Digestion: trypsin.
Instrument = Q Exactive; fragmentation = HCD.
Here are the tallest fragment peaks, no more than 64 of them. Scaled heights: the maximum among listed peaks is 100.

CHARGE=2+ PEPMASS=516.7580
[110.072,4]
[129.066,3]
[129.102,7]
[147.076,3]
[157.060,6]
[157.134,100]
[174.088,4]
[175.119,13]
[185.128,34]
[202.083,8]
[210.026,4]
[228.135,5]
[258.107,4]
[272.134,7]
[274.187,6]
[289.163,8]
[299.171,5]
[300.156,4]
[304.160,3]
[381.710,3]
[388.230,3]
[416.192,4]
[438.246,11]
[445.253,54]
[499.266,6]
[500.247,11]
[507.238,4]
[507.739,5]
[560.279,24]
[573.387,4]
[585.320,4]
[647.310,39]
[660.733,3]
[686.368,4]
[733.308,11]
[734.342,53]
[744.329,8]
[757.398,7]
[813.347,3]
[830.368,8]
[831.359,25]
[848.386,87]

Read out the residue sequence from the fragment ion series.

The 2+ precursor ion, m/z 516.7580, has neutral mass 1031.501 Da.

y series, read from the C-terminus, beginning at water plus a proton (19.018):
y1 175.119: +156.101 = R
y2 289.163: +114.044 = N
y3 388.230: +99.067 = V
y4 445.253: +57.023 = G
y5 560.279: +115.026 = perhaps D
y6 647.310: +87.031 = S
y7 734.342: +87.032 = S
y8 848.386: +114.044 = N
From the last y ion to the intact peptide (MH+): 184.12 = tentatively A + L/I, order unknown

The b-ion series, read from the N-terminus, with a start of 1.007 (one proton):
b2 185.128: +184.121 = tentatively A + L/I, order unknown
b3 299.171: +114.043 = N

From these steps alone: [184.121 Da]NSS[115.026 Da]GVNR.

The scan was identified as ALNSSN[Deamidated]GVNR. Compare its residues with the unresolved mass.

184.121 Da is AL, whose residues add up to 184.121.
115.026 Da is N[Deamidated], whose residues add up to 115.027.
Total: 1031.500 Da calculated, 1031.501 Da from the precursor.

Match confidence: near certain, 99%
Peak annotations: 157.134 is a2 | 848.386 is y8 | 445.253 is y4 | 734.342 is y7 | 647.310 is y6 | 185.128 is b2 | 831.359 is y8-NH3 | 560.279 is y5 | 175.119 is y1 | 830.368 is y8-H2O | 289.163 is y2 | 202.083 is int. NS | 272.134 is y2-NH3 | 299.171 is b3 | 228.135 is int. LN | 174.088 is int. NS-CO | 388.230 is y3